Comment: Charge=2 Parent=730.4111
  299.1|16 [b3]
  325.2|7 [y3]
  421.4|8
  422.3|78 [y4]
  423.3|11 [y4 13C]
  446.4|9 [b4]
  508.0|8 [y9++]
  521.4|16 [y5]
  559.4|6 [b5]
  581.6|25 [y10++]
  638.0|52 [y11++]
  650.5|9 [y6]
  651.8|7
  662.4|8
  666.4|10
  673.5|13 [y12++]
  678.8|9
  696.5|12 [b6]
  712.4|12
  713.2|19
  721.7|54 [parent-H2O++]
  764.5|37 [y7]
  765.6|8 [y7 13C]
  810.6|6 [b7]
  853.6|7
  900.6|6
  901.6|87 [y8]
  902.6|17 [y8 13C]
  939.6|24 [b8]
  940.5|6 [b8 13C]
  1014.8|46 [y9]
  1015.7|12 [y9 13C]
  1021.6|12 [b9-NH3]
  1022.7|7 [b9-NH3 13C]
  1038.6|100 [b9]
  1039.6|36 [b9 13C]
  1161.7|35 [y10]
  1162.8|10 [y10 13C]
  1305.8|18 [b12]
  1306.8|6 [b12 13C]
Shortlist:
#1 NALFLHNEVPGIK[Label:13C(6)15N(2)] [high, 99%]
Modifications: a heavy SILAC label on K13 | Calculated monoisotopic mass: 1458.8074 Da | Mass error: +0.1 ppm | Cleavages seen: 11 of 12 | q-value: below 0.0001 | Protein: 5-methyltetrahydrofolate-homocysteine methyltransferase (metH, A0A0H3KAS5) | Position in protein: 530-542 | Species: Staphylococcus aureus

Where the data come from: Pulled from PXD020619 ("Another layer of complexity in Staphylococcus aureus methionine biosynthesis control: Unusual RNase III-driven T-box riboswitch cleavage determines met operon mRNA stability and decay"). Organism(s): Staphylococcus aureus subsp. aureus str. Newman. Sample details: strain: Newman; material: cells; medium: chemically defined medium without methionine; treatment: methionine addition after methionine deprivation; dose: 10 mM methionine. Protease for the digest: trypsin. Fragments were measured at unit resolution, so match them within 0.5 m/z.